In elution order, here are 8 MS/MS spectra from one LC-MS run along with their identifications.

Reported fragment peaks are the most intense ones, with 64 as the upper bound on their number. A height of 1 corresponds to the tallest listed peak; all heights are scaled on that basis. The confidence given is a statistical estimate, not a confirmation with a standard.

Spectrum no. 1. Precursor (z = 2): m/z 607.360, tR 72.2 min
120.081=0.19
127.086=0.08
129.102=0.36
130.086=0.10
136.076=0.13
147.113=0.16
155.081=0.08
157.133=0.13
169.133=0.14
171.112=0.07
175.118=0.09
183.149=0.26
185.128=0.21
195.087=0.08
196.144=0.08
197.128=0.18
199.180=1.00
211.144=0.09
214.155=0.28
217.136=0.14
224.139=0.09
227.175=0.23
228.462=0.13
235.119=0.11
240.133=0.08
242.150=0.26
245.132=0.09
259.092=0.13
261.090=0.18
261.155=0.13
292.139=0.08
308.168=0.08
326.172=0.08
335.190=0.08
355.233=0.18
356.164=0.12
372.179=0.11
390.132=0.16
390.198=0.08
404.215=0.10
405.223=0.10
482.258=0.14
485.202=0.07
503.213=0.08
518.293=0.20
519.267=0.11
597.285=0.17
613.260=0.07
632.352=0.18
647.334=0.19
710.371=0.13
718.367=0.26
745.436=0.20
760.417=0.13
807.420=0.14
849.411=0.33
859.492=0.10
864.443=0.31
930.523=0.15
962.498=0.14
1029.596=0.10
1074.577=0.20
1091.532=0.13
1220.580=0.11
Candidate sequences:
1. IAVAVLEEITR | probable, 90%
Assignments:
120.081=0.19 "unassigned"
127.086=0.08 "unassigned"
129.102=0.36 "unassigned"
130.086=0.10 "unassigned"
136.076=0.13 "unassigned"
147.113=0.16 "unassigned"
155.081=0.08 "unassigned"
157.133=0.13 "a2"
169.133=0.14 "unassigned"
171.112=0.07 "unassigned"
175.118=0.09 "y1"
183.149=0.26 "unassigned"
185.128=0.21 "b2"
195.087=0.08 "unassigned"
196.144=0.08 "unassigned"
197.128=0.18 "unassigned"
199.180=1.00 "unassigned"
211.144=0.09 "unassigned"
214.155=0.28 "unassigned"
217.136=0.14 "unassigned"
224.139=0.09 "unassigned"
227.175=0.23 "unassigned"
228.462=0.13 "unassigned"
235.119=0.11 "unassigned"
240.133=0.08 "unassigned"
242.150=0.26 "unassigned"
245.132=0.09 "unassigned"
259.092=0.13 "unassigned"
261.090=0.18 "unassigned"
261.155=0.13 "unassigned"
292.139=0.08 "unassigned"
308.168=0.08 "unassigned"
326.172=0.08 "unassigned"
335.190=0.08 "unassigned"
355.233=0.18 "b4"
356.164=0.12 "unassigned"
372.179=0.11 "unassigned"
390.132=0.16 "unassigned"
390.198=0.08 "unassigned"
404.215=0.10 "unassigned"
405.223=0.10 "unassigned"
482.258=0.14 "unassigned"
485.202=0.07 "unassigned"
503.213=0.08 "unassigned"
518.293=0.20 "y4"
519.267=0.11 "unassigned"
597.285=0.17 "unassigned"
613.260=0.07 "unassigned"
632.352=0.18 "unassigned"
647.334=0.19 "y5"
710.371=0.13 "unassigned"
718.367=0.26 "unassigned"
745.436=0.20 "unassigned"
760.417=0.13 "y6"
807.420=0.14 "unassigned"
849.411=0.33 "unassigned"
859.492=0.10 "y7"
864.443=0.31 "unassigned"
930.523=0.15 "y8"
962.498=0.14 "unassigned"
1029.596=0.10 "y9"
1074.577=0.20 "unassigned"
1091.532=0.13 "unassigned"
1220.580=0.11 "unassigned"
Probably mixed in: LIQLMEEIMAEKENK, 3+, precursor 606.98. Ions: y1 147.11, b2 227.18, y2 261.16, y3 390.20, y6 718.37, y7 849.41, y8 962.50, y9 1091.53, y10 1220.58

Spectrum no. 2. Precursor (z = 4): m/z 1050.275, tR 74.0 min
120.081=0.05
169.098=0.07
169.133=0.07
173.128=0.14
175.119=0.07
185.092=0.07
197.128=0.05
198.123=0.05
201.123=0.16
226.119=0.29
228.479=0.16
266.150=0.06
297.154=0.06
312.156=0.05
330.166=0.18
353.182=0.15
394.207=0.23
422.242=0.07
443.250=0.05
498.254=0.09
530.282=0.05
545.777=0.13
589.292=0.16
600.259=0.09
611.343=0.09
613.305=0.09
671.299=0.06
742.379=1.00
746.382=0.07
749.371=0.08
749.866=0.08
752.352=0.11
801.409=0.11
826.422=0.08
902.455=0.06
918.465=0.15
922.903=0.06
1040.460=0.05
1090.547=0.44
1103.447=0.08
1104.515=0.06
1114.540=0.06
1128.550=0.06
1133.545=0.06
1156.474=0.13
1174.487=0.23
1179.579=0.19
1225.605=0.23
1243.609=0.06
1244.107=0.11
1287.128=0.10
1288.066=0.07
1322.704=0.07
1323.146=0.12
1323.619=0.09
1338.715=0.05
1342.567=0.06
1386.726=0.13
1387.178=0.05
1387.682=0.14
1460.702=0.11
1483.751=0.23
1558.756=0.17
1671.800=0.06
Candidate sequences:
1. SLELSVVEPQPVFEASGAPDIYSSNKDLPPETPGAEDKGK | probable, 90%
Assignments:
120.081=0.05 "imm. F"
169.098=0.07 "unassigned"
169.133=0.07 "unassigned"
173.128=0.14 "a2"
175.119=0.07 "unassigned"
185.092=0.07 "unassigned"
197.128=0.05 "unassigned"
198.123=0.05 "unassigned"
201.123=0.16 "b2"
226.119=0.29 "internal-GAP"
228.479=0.16 "unassigned"
266.150=0.06 "unassigned"
297.154=0.06 "unassigned"
312.156=0.05 "b3-H2O"
330.166=0.18 "b3"
353.182=0.15 "unassigned"
394.207=0.23 "unassigned"
422.242=0.07 "internal-PQPV"
443.250=0.05 "b4"
498.254=0.09 "unassigned"
530.282=0.05 "b5"
545.777=0.13 "unassigned"
589.292=0.16 "unassigned"
600.259=0.09 "unassigned"
611.343=0.09 "b6-H2O"
613.305=0.09 "y12^2"
671.299=0.06 "unassigned"
742.379=1.00 "unassigned"
746.382=0.07 "unassigned"
749.371=0.08 "unassigned"
749.866=0.08 "unassigned"
752.352=0.11 "unassigned"
801.409=0.11 "y8"
826.422=0.08 "unassigned"
902.455=0.06 "y9"
918.465=0.15 "unassigned"
922.903=0.06 "unassigned"
1040.460=0.05 "unassigned"
1090.547=0.44 "unassigned"
1103.447=0.08 "unassigned"
1104.515=0.06 "unassigned"
1114.540=0.06 "y32^3"
1128.550=0.06 "y11"
1133.545=0.06 "unassigned"
1156.474=0.13 "unassigned"
1174.487=0.23 "unassigned"
1179.579=0.19 "y22^2"
1225.605=0.23 "y12"
1243.609=0.06 "y24^2"
1244.107=0.11 "y24^2+i"
1287.128=0.10 "y25^2"
1288.066=0.07 "unassigned"
1322.704=0.07 "unassigned"
1323.146=0.12 "unassigned"
1323.619=0.09 "unassigned"
1338.715=0.05 "unassigned"
1342.567=0.06 "unassigned"
1386.726=0.13 "unassigned"
1387.178=0.05 "y27^2"
1387.682=0.14 "y27^2+i"
1460.702=0.11 "y28^2"
1483.751=0.23 "unassigned"
1558.756=0.17 "y30^2"
1671.800=0.06 "unassigned"

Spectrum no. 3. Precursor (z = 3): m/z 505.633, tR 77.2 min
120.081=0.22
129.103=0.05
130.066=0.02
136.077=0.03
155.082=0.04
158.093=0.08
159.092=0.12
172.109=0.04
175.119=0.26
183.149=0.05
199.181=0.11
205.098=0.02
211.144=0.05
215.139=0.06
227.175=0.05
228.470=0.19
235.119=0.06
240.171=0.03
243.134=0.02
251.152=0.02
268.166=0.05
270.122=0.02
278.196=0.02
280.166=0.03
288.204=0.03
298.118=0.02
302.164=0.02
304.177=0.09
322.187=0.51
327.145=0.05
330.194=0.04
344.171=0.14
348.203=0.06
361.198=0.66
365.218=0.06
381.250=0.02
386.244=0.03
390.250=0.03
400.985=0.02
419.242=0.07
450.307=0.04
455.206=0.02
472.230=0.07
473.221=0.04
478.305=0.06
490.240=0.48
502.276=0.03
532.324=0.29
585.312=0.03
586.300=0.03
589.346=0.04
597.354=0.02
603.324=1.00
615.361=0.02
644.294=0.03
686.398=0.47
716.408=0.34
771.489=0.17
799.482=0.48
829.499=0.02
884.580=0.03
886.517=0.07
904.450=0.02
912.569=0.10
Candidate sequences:
1. ALHPLPGLILEWR | secure, 99%
Assignments:
120.081=0.22 "unassigned"
129.103=0.05 "unassigned"
130.066=0.02 "unassigned"
136.077=0.03 "unassigned"
155.082=0.04 "internal-PG"
158.093=0.08 "y1-NH3"
159.092=0.12 "imm. W"
172.109=0.04 "unassigned"
175.119=0.26 "y1"
183.149=0.05 "internal-PL-CO"
199.181=0.11 "internal-LI-CO"
205.098=0.02 "unassigned"
211.144=0.05 "internal-PL"
215.139=0.06 "internal-LE-CO"
227.175=0.05 "internal-LI"
228.470=0.19 "unassigned"
235.119=0.06 "internal-HP"
240.171=0.03 "unassigned"
243.134=0.02 "internal-LE"
251.152=0.02 "internal-LH"
268.166=0.05 "internal-LPG"
270.122=0.02 "unassigned"
278.196=0.02 "unassigned"
280.166=0.03 "unassigned"
288.204=0.03 "unassigned"
298.118=0.02 "unassigned"
302.164=0.02 "y4^2"
304.177=0.09 "b3-H2O"
322.187=0.51 "b3"
327.145=0.05 "unassigned"
330.194=0.04 "unassigned"
344.171=0.14 "y2-NH3"
348.203=0.06 "internal-LHP"
361.198=0.66 "y2"
365.218=0.06 "internal-PLPG"
381.250=0.02 "internal-LPGL"
386.244=0.03 "unassigned"
390.250=0.03 "unassigned"
400.985=0.02 "unassigned"
419.242=0.07 "b4"
450.307=0.04 "unassigned"
455.206=0.02 "unassigned"
472.230=0.07 "y3-H2O"
473.221=0.04 "unassigned"
478.305=0.06 "internal-PLPGL"
490.240=0.48 "y3"
502.276=0.03 "unassigned"
532.324=0.29 "b5"
585.312=0.03 "y4-H2O"
586.300=0.03 "y4-NH3"
589.346=0.04 "unassigned"
597.354=0.02 "y10^2"
603.324=1.00 "y4"
615.361=0.02 "unassigned"
644.294=0.03 "unassigned"
686.398=0.47 "b7"
716.408=0.34 "y5"
771.489=0.17 "a8"
799.482=0.48 "b8"
829.499=0.02 "y6"
884.580=0.03 "unassigned"
886.517=0.07 "y7"
904.450=0.02 "unassigned"
912.569=0.10 "b9"

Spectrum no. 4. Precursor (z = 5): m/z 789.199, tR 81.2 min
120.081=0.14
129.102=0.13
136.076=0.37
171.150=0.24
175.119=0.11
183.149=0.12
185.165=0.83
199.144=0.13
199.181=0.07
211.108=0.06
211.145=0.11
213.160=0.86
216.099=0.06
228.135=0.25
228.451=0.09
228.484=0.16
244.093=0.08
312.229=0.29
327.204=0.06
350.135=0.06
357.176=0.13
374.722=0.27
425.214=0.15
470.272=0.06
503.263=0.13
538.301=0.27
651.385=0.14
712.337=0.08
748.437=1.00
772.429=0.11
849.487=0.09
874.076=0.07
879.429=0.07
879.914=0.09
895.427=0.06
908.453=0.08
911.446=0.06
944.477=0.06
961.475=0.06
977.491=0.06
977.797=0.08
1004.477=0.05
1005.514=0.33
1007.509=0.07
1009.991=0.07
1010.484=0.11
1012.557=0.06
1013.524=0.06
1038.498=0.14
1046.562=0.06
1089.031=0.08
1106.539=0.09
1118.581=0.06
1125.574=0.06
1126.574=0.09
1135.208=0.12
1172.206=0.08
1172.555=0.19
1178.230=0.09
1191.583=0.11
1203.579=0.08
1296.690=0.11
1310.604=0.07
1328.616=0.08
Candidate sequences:
1. VLVVQSFDMFKDKDLTGPMNENHGLNYTPLLYSR | probable, 90%
Assignments:
120.081=0.14 "imm. F"
129.102=0.13 "unassigned"
136.076=0.37 "imm. Y"
171.150=0.24 "internal-VV-CO"
175.119=0.11 "y1"
183.149=0.12 "internal-PL-CO"
185.165=0.83 "a2"
199.144=0.13 "internal-VV"
199.181=0.07 "unassigned"
211.108=0.06 "unassigned"
211.145=0.11 "internal-PL"
213.160=0.86 "b2"
216.099=0.06 "internal-QS"
228.135=0.25 "internal-VQ"
228.451=0.09 "unassigned"
228.484=0.16 "unassigned"
244.093=0.08 "internal-NE"
312.229=0.29 "b3"
327.204=0.06 "internal-VVQ"
350.135=0.06 "internal-SFD"
357.176=0.13 "unassigned"
374.722=0.27 "y6^2"
425.214=0.15 "y3"
470.272=0.06 "unassigned"
503.263=0.13 "unassigned"
538.301=0.27 "y4"
651.385=0.14 "y5"
712.337=0.08 "unassigned"
748.437=1.00 "y6"
772.429=0.11 "unassigned"
849.487=0.09 "y7"
874.076=0.07 "unassigned"
879.429=0.07 "unassigned"
879.914=0.09 "unassigned"
895.427=0.06 "unassigned"
908.453=0.08 "unassigned"
911.446=0.06 "unassigned"
944.477=0.06 "unassigned"
961.475=0.06 "y16^2"
977.491=0.06 "b26^3"
977.797=0.08 "unassigned"
1004.477=0.05 "unassigned"
1005.514=0.33 "unassigned"
1007.509=0.07 "unassigned"
1009.991=0.07 "y17^2"
1010.484=0.11 "y17^2+i"
1012.557=0.06 "y8"
1013.524=0.06 "unassigned"
1038.498=0.14 "y18^2"
1046.562=0.06 "unassigned"
1089.031=0.08 "y19^2"
1106.539=0.09 "unassigned"
1118.581=0.06 "unassigned"
1125.574=0.06 "unassigned"
1126.574=0.09 "y9"
1135.208=0.12 "y29^3"
1172.206=0.08 "unassigned"
1172.555=0.19 "unassigned"
1178.230=0.09 "unassigned"
1191.583=0.11 "unassigned"
1203.579=0.08 "unassigned"
1296.690=0.11 "y11"
1310.604=0.07 "unassigned"
1328.616=0.08 "unassigned"

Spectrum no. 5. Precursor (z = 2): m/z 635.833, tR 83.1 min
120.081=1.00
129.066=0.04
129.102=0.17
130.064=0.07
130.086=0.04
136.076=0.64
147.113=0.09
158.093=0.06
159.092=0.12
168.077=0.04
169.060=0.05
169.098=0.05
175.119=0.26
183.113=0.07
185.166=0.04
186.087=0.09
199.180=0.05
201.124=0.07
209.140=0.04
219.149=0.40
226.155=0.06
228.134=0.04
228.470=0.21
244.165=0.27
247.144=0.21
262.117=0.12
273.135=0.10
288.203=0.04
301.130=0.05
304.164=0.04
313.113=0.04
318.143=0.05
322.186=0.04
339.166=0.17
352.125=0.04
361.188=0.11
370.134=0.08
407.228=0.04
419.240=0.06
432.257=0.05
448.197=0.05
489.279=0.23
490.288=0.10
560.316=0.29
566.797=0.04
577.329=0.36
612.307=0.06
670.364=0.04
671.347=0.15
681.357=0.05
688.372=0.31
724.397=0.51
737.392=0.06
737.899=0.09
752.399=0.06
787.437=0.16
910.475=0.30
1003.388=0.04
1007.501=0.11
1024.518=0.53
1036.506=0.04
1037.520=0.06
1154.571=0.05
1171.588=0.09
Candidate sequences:
1. VFNWFSTLTR | secure, 99%
Assignments:
120.081=1.00 "imm. F"
129.066=0.04 "unassigned"
129.102=0.17 "unassigned"
130.064=0.07 "unassigned"
130.086=0.04 "unassigned"
136.076=0.64 "unassigned"
147.113=0.09 "unassigned"
158.093=0.06 "y1-NH3"
159.092=0.12 "imm. W"
168.077=0.04 "unassigned"
169.060=0.05 "unassigned"
169.098=0.05 "unassigned"
175.119=0.26 "y1"
183.113=0.07 "unassigned"
185.166=0.04 "unassigned"
186.087=0.09 "unassigned"
199.180=0.05 "unassigned"
201.124=0.07 "unassigned"
209.140=0.04 "unassigned"
219.149=0.40 "a2"
226.155=0.06 "unassigned"
228.134=0.04 "unassigned"
228.470=0.21 "unassigned"
244.165=0.27 "unassigned"
247.144=0.21 "b2"
262.117=0.12 "internal-FN"
273.135=0.10 "internal-NW-CO"
288.203=0.04 "unassigned"
301.130=0.05 "internal-NW"
304.164=0.04 "unassigned"
313.113=0.04 "unassigned"
318.143=0.05 "unassigned"
322.186=0.04 "unassigned"
339.166=0.17 "unassigned"
352.125=0.04 "unassigned"
361.188=0.11 "b3"
370.134=0.08 "unassigned"
407.228=0.04 "unassigned"
419.240=0.06 "unassigned"
432.257=0.05 "unassigned"
448.197=0.05 "internal-FNW"
489.279=0.23 "unassigned"
490.288=0.10 "unassigned"
560.316=0.29 "unassigned"
566.797=0.04 "unassigned"
577.329=0.36 "y5"
612.307=0.06 "unassigned"
670.364=0.04 "unassigned"
671.347=0.15 "unassigned"
681.357=0.05 "unassigned"
688.372=0.31 "unassigned"
724.397=0.51 "y6"
737.392=0.06 "unassigned"
737.899=0.09 "unassigned"
752.399=0.06 "unassigned"
787.437=0.16 "unassigned"
910.475=0.30 "y7"
1003.388=0.04 "unassigned"
1007.501=0.11 "y8-NH3"
1024.518=0.53 "y8"
1036.506=0.04 "unassigned"
1037.520=0.06 "unassigned"
1154.571=0.05 "unassigned"
1171.588=0.09 "y9"

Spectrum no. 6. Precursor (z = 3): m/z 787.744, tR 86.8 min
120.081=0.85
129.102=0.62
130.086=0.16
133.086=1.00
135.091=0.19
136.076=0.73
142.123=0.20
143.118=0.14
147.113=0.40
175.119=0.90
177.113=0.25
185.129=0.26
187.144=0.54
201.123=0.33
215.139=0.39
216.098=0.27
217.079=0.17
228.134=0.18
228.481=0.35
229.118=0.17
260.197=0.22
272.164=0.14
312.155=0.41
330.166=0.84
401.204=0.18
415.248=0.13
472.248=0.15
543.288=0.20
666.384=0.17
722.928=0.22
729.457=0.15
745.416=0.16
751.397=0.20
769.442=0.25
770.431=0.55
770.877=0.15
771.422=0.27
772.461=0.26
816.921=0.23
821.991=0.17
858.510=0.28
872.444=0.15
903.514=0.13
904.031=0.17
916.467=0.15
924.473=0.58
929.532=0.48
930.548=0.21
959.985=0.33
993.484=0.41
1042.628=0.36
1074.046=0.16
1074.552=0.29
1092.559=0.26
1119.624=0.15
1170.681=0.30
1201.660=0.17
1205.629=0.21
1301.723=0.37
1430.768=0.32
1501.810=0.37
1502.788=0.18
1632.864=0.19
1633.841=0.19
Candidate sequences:
1. LTDLASQMAEMQLAELRAEIK | secure, 99%
Assignments:
120.081=0.85 "unassigned"
129.102=0.62 "y1-H2O"
130.086=0.16 "y1-NH3"
133.086=1.00 "unassigned"
135.091=0.19 "unassigned"
136.076=0.73 "unassigned"
142.123=0.20 "unassigned"
143.118=0.14 "unassigned"
147.113=0.40 "y1"
175.119=0.90 "unassigned"
177.113=0.25 "unassigned"
185.129=0.26 "unassigned"
187.144=0.54 "a2"
201.123=0.33 "unassigned"
215.139=0.39 "b2"
216.098=0.27 "unassigned"
217.079=0.17 "unassigned"
228.134=0.18 "unassigned"
228.481=0.35 "unassigned"
229.118=0.17 "unassigned"
260.197=0.22 "y2"
272.164=0.14 "unassigned"
312.155=0.41 "b3-H2O"
330.166=0.84 "b3"
401.204=0.18 "internal-TDLA"
415.248=0.13 "unassigned"
472.248=0.15 "unassigned"
543.288=0.20 "unassigned"
666.384=0.17 "unassigned"
722.928=0.22 "unassigned"
729.457=0.15 "y6"
745.416=0.16 "unassigned"
751.397=0.20 "y13^2"
769.442=0.25 "unassigned"
770.431=0.55 "unassigned"
770.877=0.15 "unassigned"
771.422=0.27 "unassigned"
772.461=0.26 "unassigned"
816.921=0.23 "y14^2"
821.991=0.17 "unassigned"
858.510=0.28 "y7"
872.444=0.15 "y15-NH3^2"
903.514=0.13 "unassigned"
904.031=0.17 "unassigned"
916.467=0.15 "unassigned"
924.473=0.58 "y16^2"
929.532=0.48 "y8"
930.548=0.21 "unassigned"
959.985=0.33 "y17^2"
993.484=0.41 "unassigned"
1042.628=0.36 "y9"
1074.046=0.16 "y19^2"
1074.552=0.29 "y19^2+i"
1092.559=0.26 "unassigned"
1119.624=0.15 "unassigned"
1170.681=0.30 "y10"
1201.660=0.17 "unassigned"
1205.629=0.21 "unassigned"
1301.723=0.37 "y11"
1430.768=0.32 "y12"
1501.810=0.37 "y13"
1502.788=0.18 "unassigned"
1632.864=0.19 "y14"
1633.841=0.19 "unassigned"

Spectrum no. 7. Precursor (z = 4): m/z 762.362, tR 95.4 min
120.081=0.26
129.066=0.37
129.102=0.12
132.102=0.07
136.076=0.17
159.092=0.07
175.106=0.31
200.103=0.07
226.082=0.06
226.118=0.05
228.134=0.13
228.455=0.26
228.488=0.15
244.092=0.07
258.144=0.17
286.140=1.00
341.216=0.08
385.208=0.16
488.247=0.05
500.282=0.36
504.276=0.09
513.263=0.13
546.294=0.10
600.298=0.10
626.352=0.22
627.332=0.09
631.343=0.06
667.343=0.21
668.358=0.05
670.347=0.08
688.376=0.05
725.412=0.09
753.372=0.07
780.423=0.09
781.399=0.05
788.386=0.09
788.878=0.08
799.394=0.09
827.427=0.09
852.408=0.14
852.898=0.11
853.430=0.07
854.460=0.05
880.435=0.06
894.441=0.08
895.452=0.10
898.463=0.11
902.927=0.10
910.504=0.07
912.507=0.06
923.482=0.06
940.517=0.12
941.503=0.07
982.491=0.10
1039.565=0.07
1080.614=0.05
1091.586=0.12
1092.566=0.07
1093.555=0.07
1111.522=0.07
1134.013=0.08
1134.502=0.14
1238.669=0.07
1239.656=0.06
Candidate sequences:
1. SREWDMEALRSTLQTMESDIYTEVR | probable, 90%
Assignments:
120.081=0.26 "unassigned"
129.066=0.37 "unassigned"
129.102=0.12 "unassigned"
132.102=0.07 "unassigned"
136.076=0.17 "imm. Y"
159.092=0.07 "imm. W"
175.106=0.31 "unassigned"
200.103=0.07 "unassigned"
226.082=0.06 "unassigned"
226.118=0.05 "unassigned"
228.134=0.13 "unassigned"
228.455=0.26 "unassigned"
228.488=0.15 "unassigned"
244.092=0.07 "unassigned"
258.144=0.17 "unassigned"
286.140=1.00 "unassigned"
341.216=0.08 "unassigned"
385.208=0.16 "unassigned"
488.247=0.05 "unassigned"
500.282=0.36 "unassigned"
504.276=0.09 "y4"
513.263=0.13 "unassigned"
546.294=0.10 "unassigned"
600.298=0.10 "unassigned"
626.352=0.22 "unassigned"
627.332=0.09 "unassigned"
631.343=0.06 "unassigned"
667.343=0.21 "y5"
668.358=0.05 "unassigned"
670.347=0.08 "unassigned"
688.376=0.05 "unassigned"
725.412=0.09 "unassigned"
753.372=0.07 "unassigned"
780.423=0.09 "y6"
781.399=0.05 "unassigned"
788.386=0.09 "b13^2"
788.878=0.08 "unassigned"
799.394=0.09 "unassigned"
827.427=0.09 "unassigned"
852.408=0.14 "b14^2"
852.898=0.11 "unassigned"
853.430=0.07 "unassigned"
854.460=0.05 "unassigned"
880.435=0.06 "unassigned"
894.441=0.08 "unassigned"
895.452=0.10 "y7"
898.463=0.11 "unassigned"
902.927=0.10 "b15^2"
910.504=0.07 "unassigned"
912.507=0.06 "unassigned"
923.482=0.06 "unassigned"
940.517=0.12 "unassigned"
941.503=0.07 "unassigned"
982.491=0.10 "y8"
1039.565=0.07 "unassigned"
1080.614=0.05 "unassigned"
1091.586=0.12 "unassigned"
1092.566=0.07 "unassigned"
1093.555=0.07 "unassigned"
1111.522=0.07 "y9"
1134.013=0.08 "b19^2"
1134.502=0.14 "unassigned"
1238.669=0.07 "unassigned"
1239.656=0.06 "unassigned"

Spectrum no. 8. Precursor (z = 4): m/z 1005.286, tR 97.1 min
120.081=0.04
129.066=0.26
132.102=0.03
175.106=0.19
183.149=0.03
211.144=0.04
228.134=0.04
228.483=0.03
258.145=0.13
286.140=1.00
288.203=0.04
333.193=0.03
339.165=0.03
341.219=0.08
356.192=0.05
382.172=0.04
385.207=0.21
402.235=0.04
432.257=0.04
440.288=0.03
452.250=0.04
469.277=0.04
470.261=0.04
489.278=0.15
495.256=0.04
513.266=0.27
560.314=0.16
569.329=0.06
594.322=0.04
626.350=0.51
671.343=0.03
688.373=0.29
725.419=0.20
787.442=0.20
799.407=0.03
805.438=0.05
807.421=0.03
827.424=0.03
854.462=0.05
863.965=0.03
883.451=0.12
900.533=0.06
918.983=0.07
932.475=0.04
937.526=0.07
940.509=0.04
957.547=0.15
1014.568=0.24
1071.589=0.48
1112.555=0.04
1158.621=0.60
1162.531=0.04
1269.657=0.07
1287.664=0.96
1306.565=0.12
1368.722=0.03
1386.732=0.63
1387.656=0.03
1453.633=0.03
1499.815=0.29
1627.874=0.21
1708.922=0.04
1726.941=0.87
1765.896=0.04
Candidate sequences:
1. ELGLQAIDNQREVFLLAASIAPAGPTFEEPGTVHIWK | probable, 90%
Assignments:
120.081=0.04 "imm. F"
129.066=0.26 "unassigned"
132.102=0.03 "unassigned"
175.106=0.19 "unassigned"
183.149=0.03 "unassigned"
211.144=0.04 "unassigned"
228.134=0.04 "unassigned"
228.483=0.03 "unassigned"
258.145=0.13 "unassigned"
286.140=1.00 "unassigned"
288.203=0.04 "unassigned"
333.193=0.03 "y2"
339.165=0.03 "unassigned"
341.219=0.08 "unassigned"
356.192=0.05 "y9^3"
382.172=0.04 "unassigned"
385.207=0.21 "unassigned"
402.235=0.04 "unassigned"
432.257=0.04 "unassigned"
440.288=0.03 "unassigned"
452.250=0.04 "unassigned"
469.277=0.04 "unassigned"
470.261=0.04 "unassigned"
489.278=0.15 "unassigned"
495.256=0.04 "unassigned"
513.266=0.27 "unassigned"
560.314=0.16 "unassigned"
569.329=0.06 "unassigned"
594.322=0.04 "b6-H2O"
626.350=0.51 "unassigned"
671.343=0.03 "unassigned"
688.373=0.29 "unassigned"
725.419=0.20 "b7"
787.442=0.20 "unassigned"
799.407=0.03 "y14^2"
805.438=0.05 "unassigned"
807.421=0.03 "b14^2"
827.424=0.03 "unassigned"
854.462=0.05 "unassigned"
863.965=0.03 "b15^2"
883.451=0.12 "y16^2"
900.533=0.06 "unassigned"
918.983=0.07 "y17^2"
932.475=0.04 "unassigned"
937.526=0.07 "y8"
940.509=0.04 "unassigned"
957.547=0.15 "unassigned"
1014.568=0.24 "unassigned"
1071.589=0.48 "unassigned"
1112.555=0.04 "unassigned"
1158.621=0.60 "unassigned"
1162.531=0.04 "unassigned"
1269.657=0.07 "unassigned"
1287.664=0.96 "unassigned"
1306.565=0.12 "unassigned"
1368.722=0.03 "unassigned"
1386.732=0.63 "unassigned"
1387.656=0.03 "unassigned"
1453.633=0.03 "unassigned"
1499.815=0.29 "unassigned"
1627.874=0.21 "unassigned"
1708.922=0.04 "b15-H2O"
1726.941=0.87 "b15"
1765.896=0.04 "y16"

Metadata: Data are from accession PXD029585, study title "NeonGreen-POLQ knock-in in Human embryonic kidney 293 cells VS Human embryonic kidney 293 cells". organism=Homo sapiens. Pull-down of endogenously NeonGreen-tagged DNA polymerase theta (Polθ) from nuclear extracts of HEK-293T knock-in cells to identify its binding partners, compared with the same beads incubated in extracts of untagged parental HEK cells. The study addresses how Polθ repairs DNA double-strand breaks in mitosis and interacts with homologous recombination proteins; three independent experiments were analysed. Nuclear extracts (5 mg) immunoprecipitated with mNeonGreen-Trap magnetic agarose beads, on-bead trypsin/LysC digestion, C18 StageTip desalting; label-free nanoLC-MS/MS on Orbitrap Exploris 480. Sample details: strain: HEK-293T; material: nuclear extract; extract: mNeonGreen-Trap immunoprecipitation. The enzyme used for digestion was trypsin. Mass spectrometer Orbitrap Exploris 480, fragmentation HCD.